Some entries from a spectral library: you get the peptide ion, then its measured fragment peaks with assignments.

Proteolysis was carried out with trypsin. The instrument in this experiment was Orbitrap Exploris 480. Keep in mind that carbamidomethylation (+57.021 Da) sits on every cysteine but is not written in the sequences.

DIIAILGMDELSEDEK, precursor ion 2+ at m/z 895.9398
110.0713 = 118
120.0807 = 491
129.1022 = 98 = y1-H2O
136.0757 = 216
147.1129 = 103 = y1
148.0604 = 245
185.0922 = 88
185.1289 = 75
200.1392 = 130
201.1234 = 311 = a2
211.1445 = 90
213.0873 = 153
215.1393 = 502
219.1495 = 220
228.1344 = 295
229.1187 = 293 = b2
231.0980 = 87
231.1706 = 75
233.1651 = 115
244.1082 = 572
247.1446 = 160
249.1084 = 377
259.1221 = 156
261.1598 = 124
317.1755 = 165
327.1299 = 130
342.2024 = 365 = b3
343.1761 = 284
357.1765 = 329
412.2193 = 191
413.2393 = 598 = b4
430.1763 = 73
440.2155 = 141
459.2025 = 640
494.2348 = 198
508.2487 = 75
518.2239 = 87
523.1636 = 118
526.3229 = 165 = b5
553.2977 = 74
568.3173 = 85
595.7751 = 273
607.2570 = 193 = y5
607.3193 = 186
708.8625 = 95
736.3623 = 218
753.3911 = 73
806.3718 = 150
849.3803 = 89 = y7
864.4205 = 987
941.5192 = 76
949.4626 = 91
1133.5229 = 95
1152.4690 = 661 = y10
1172.5308 = 109
1190.5433 = 824
1201.5640 = 90
1245.7593 = 104
1265.5562 = 496 = y11
1303.6240 = 1000
1378.6354 = 150 = y12
1416.7128 = 231
1450.6876 = 88
1563.7993 = 92
Chance of being right: 99%

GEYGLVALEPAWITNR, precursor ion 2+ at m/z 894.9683
120.0807 = 68
129.1021 = 39
136.0756 = 158 = Y immonium
145.0971 = 52
173.0921 = 48
175.1189 = 60 = y1
187.0714 = 54 = b2
187.1442 = 72 = int(IT-CO)
215.1392 = 51 = int(IT)
221.0924 = 39 = int(YG)
245.0773 = 70
279.1707 = 39
288.1194 = 74
334.1763 = 77 = int(YGL)
344.1977 = 42
350.1346 = 96 = b3
376.1179 = 53
390.2093 = 51 = y3
401.1668 = 63
407.1561 = 80 = b4
417.1619 = 76
418.1958 = 47
461.2040 = 39
463.2192 = 44 = int(EYGL)
472.2039 = 48
488.3074 = 44
492.2457 = 103 = a5
503.2934 = 42 = y4
514.2510 = 38
520.2418 = 90 = b5
546.2543 = 57
548.2023 = 54
613.3207 = 42
633.3323 = 128
659.3394 = 46
732.3827 = 42
746.4155 = 129
755.3232 = 53
840.4350 = 48 = y7-NH3
857.4622 = 859 = y7
986.5061 = 445 = y8
989.5369 = 102
1000.5421 = 519
1058.5035 = 165
1090.5830 = 98
1099.5896 = 504 = y9
1113.6296 = 199
1129.5410 = 286
1137.4861 = 43
1170.6266 = 1000 = y10
1226.7177 = 100
1242.6260 = 129
1269.6948 = 570 = y11
1307.5851 = 38
1357.7474 = 75
1373.6661 = 45
1382.7823 = 44 = y12
1389.7787 = 62
1439.8030 = 68 = y13
1576.8269 = 53
1858.9454 = 48
2071.0881 = 99
2170.1580 = 65
2398.2832 = 46
Chance of being right: 99%